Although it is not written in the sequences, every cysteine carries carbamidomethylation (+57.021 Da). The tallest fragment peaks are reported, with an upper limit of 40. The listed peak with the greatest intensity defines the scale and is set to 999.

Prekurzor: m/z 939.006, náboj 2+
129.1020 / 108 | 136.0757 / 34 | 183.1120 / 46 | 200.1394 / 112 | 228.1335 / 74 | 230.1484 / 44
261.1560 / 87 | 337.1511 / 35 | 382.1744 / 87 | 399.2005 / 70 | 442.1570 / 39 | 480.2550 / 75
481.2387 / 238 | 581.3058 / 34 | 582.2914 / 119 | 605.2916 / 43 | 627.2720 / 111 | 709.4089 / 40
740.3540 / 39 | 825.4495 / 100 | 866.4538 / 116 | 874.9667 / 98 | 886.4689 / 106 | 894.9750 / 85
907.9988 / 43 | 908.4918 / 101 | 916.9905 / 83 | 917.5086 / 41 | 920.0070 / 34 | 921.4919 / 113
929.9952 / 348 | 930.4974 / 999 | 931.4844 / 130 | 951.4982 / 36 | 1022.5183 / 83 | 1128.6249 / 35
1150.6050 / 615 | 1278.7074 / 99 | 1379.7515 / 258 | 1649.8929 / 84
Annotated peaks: 261.16 y3, 627.27 y6, 740.35 y7, 1150.61 y11, 1278.71 y12, 1379.75 y13, 1649.89 y16, 825.45 y16++, 874.97 y17++, 228.13 b2, 399.20 b4, 129.10 y1-H2O, 866.45 y17-NH3++, 382.17 b4-NH3, 480.26 b5-H2O, 481.24 b5-NH3, 581.31 b6-H2O, 582.29 b6-NH3, 709.41 b7-H2O, 908.49 b9-NH3, 200.14 a2, 930.00 precursor-H2O++, 930.50 precursor-NH3++, 230.15 internal-TK
Proposed peptides: {"QVGNVTKPTVIISQEGGK with a sodium ion in place of a proton (+21.982 Da); the site is not settled": "probable, 90%"}
Protein match: Fatty acid-binding protein, brain (Fabp7, P51880)
Residues: 32-49

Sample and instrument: Taxon: Mus musculus. Sample conditions: material: whole brain; genotype: microglia-specific Grb2 knockout (Cx3cr1-Cre Grb2 fl/fl); health: hydrocephalus. The protease used was trypsin. Fragment spectra were generated by HCD and measured on Q Exactive Plus.